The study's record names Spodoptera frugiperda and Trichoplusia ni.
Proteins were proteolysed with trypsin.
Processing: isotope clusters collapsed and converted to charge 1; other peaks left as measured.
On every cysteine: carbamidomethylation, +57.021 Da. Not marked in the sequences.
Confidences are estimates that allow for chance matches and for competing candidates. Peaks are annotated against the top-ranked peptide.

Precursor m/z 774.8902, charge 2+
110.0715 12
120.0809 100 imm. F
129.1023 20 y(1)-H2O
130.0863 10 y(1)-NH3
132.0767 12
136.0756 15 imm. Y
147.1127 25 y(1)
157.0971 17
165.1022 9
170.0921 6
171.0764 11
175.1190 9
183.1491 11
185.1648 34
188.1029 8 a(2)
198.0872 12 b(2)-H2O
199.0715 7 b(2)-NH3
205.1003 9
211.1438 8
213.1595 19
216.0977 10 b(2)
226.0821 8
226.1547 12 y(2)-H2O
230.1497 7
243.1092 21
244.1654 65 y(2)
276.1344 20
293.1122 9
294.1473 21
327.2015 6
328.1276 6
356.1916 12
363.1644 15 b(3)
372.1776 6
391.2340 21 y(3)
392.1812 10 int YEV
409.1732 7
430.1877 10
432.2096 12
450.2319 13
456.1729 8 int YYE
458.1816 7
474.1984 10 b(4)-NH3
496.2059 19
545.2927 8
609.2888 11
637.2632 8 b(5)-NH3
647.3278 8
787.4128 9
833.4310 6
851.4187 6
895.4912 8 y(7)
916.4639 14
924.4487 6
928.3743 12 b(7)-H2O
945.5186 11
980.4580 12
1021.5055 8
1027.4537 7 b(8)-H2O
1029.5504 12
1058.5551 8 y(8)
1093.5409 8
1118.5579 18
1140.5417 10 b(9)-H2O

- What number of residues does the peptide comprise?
  12 residues.

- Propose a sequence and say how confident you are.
  #1 QSFQYYEVLFPK (0.99)

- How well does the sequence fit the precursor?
  The deviation from the calculated m/z of 774.8903 is -0.1 ppm.

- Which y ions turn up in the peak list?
  y1, y2, y3, y7 and y8.

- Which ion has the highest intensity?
  The peak at m/z 120.0809 is the ion imm. F, which here means the immonium ion of phenylalanine.

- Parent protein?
  pseudouridine 5'-phosphatase (LOC118277998, A0A2H1WL50, Spodoptera frugiperda), residues 83 to 94.